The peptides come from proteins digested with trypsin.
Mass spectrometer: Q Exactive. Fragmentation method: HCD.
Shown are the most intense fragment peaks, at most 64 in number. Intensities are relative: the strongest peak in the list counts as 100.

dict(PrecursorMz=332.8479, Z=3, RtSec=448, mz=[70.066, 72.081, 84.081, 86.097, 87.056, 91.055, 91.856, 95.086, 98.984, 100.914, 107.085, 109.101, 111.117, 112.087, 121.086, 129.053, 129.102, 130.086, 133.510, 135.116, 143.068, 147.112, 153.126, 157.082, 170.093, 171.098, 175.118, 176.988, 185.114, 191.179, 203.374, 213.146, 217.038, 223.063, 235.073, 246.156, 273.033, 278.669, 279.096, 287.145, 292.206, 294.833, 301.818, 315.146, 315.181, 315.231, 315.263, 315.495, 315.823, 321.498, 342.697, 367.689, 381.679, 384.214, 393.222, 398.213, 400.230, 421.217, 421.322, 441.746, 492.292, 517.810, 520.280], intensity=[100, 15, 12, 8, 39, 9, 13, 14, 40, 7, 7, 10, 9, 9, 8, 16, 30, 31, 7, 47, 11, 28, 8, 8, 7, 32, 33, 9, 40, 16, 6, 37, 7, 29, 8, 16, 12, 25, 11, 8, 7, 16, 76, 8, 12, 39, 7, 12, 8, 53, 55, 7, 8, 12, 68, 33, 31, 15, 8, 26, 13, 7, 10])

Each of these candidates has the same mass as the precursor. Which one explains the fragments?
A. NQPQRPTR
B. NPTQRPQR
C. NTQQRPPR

Pick B, NPTQRPQR.

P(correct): 0.99
Annotated peaks:
P immonium	70.066
a1	87.056
R-NH3 immonium	112.087
y1	175.118
y4^2	278.669
y7^3	294.833
y5^2	342.697
y6-H2O^2	384.214
y6^2	393.222
y3	400.230
y7^2	441.746